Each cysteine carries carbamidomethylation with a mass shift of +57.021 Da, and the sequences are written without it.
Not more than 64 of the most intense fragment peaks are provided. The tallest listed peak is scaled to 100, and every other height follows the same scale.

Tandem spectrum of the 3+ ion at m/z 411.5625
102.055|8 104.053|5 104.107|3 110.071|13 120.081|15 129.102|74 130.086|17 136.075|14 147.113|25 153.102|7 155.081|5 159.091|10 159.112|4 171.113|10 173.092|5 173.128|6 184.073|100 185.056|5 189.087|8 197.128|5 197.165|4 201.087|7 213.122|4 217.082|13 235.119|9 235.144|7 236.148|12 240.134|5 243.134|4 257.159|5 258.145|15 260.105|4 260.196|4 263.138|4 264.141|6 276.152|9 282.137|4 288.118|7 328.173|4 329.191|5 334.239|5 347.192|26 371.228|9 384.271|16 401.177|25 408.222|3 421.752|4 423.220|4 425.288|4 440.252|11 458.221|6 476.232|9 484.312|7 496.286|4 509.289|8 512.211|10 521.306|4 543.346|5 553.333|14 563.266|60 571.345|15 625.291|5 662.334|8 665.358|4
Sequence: KIEISVSEAEK - 99%
Chemical formula: C53H93N13O20; Calculated monoisotopic mass: 1231.6660 Da; Matched intensity: 44%; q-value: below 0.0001; Taxon: Homo sapiens; Precursor neutral mass: 1231.666 Da; Order not fixed by the main ion series: K1-E3
Peak annotations: imm. E (102.055); y1-H2O (129.102); y1-NH3 (130.086); y1 (147.113); y2-H2O (258.145); y2 (276.152); y5^2+ (282.137); internal-SEA (288.118); y3 (347.192); b3 (371.228); y8-NH3^2+ (423.220); y4-H2O (458.221); y4 (476.232); b4 (484.312); a5 (543.346); b5-H2O (553.333); y5 (563.266); b5 (571.345); y6 (662.334)

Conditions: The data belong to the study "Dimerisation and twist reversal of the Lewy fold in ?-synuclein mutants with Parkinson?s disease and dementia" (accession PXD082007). Source species: Homo sapiens. Recorded for this sample: material: brain; extract: sarkosyl-insoluble fraction; clinical group: Parkinson's disease; method: label-free LC-MS/MS, Q Exactive Plus. Digestion was done with trypsin. Note that fragmentation was by HCD.